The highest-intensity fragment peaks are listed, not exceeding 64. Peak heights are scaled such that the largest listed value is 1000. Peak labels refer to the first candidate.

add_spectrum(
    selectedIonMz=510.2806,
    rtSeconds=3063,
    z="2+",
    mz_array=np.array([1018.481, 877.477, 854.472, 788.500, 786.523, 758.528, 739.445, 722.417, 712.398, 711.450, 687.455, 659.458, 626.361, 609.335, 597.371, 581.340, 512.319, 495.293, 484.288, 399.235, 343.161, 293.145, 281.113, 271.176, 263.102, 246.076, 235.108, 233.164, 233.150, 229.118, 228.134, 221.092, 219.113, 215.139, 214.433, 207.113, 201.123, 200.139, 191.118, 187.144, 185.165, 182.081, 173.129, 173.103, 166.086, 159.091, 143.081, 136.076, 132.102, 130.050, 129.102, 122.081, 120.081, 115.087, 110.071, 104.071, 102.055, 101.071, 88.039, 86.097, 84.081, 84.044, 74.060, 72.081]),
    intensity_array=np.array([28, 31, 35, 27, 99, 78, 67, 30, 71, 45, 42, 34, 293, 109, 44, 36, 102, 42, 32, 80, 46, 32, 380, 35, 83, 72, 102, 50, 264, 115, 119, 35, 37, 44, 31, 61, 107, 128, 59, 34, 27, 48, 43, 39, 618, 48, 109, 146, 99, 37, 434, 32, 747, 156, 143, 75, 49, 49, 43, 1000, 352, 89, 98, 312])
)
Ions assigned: 166.086: y1, 281.113: y2, 877.477: y7, 143.081: b2, 271.176: b3, 399.235: b4, 512.319: b5, 626.361: b6, 739.445: b7, 854.472: b8, 263.102: y2-H2O, 191.118: b4-H2O++, 495.293: b5-NH3, 609.335: b6-NH3, 722.417: b7-NH3, 115.087: a2, 711.450: a7, 200.139: int(AK), 201.123: int(ID-CO), 228.134: int(IN), 229.118: int(ID), 343.161: int(NID), 484.288: int(KQIN), 84.044: imm Q-NH3, 84.081: imm K-NH3, 86.097: imm L/I, 88.039: imm D, 101.071: imm Q, 120.081: imm F
Putative peptide: AAKQINIDF (high, 99%)
Modified residues: none; Explained intensity: 64%; Bond coverage: 7 of 8; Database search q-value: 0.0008; Protein match: Regulator of G-protein signaling 1 (RGS1, Q08116); Position in protein: 145-153; Organism: Homo sapiens; Stretches of unproven order: none

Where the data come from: Species listed for the study: Homo sapiens and Human immunodeficiency virus 1. Sample preparation did not include digestion with a protease. The experiment used Q Exactive HF as its mass spectrometer.